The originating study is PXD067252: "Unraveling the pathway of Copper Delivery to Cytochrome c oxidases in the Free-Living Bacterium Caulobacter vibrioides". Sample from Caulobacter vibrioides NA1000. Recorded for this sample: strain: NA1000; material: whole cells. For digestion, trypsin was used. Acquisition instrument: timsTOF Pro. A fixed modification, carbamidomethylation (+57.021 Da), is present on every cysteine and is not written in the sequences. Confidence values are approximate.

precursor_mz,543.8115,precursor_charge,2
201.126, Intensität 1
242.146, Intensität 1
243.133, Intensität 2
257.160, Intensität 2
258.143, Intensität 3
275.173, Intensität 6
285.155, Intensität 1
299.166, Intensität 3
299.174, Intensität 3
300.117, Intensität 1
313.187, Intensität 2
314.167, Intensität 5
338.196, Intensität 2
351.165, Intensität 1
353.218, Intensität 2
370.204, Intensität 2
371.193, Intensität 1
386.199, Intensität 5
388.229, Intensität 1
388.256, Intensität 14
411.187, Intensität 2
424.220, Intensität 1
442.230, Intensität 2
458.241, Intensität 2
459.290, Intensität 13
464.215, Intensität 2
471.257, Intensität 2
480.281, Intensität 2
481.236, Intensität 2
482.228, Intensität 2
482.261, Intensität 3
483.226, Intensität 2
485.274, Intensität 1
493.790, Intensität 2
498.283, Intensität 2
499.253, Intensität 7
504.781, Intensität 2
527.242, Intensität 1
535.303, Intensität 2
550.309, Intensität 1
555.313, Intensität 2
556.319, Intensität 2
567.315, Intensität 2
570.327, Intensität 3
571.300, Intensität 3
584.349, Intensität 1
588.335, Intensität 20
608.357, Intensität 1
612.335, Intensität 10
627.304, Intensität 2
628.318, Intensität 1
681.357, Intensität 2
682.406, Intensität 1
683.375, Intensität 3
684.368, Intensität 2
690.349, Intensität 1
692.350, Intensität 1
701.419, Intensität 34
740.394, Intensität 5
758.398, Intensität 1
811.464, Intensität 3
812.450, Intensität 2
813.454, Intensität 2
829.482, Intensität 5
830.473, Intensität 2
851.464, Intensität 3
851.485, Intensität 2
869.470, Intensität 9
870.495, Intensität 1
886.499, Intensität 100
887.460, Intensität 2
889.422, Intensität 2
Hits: {"TVGQLEALQK": "99%"}
Mods: none | Error: +0.3 ppm | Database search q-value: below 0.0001 | Protein: Argininosuccinate lyase (argH, Q9A683) | Position in protein: 125-134 | Organism: Caulobacter vibrioides | Measured neutral mass: 1085.608 Da | Residues the ladder does not order: T1-V2, Q9-K10
Peak identities: 201.126 (b2), 243.133 (int. LE), 257.160 (y2-H2O), 258.143 (b3), 275.173 (y2), 285.155 (int. VGQ), 299.174 (int. GQL), 313.187 (int. ALQ), 371.193 (int. QLE), 386.199 (b4), 388.256 (y3), 442.230 (int. QLEA), 459.290 (y4), 482.261 (b5-NH3), 535.303 (parent-NH3^2), 570.327 (y5-H2O), 571.300 (y5-NH3), 588.335 (y5), 628.318 (b6), 681.357 (b7-H2O), 701.419 (y6), 811.464 (y7-H2O), 812.450 (b8), 829.482 (y7), 869.470 (y8-NH3), 886.499 (y8)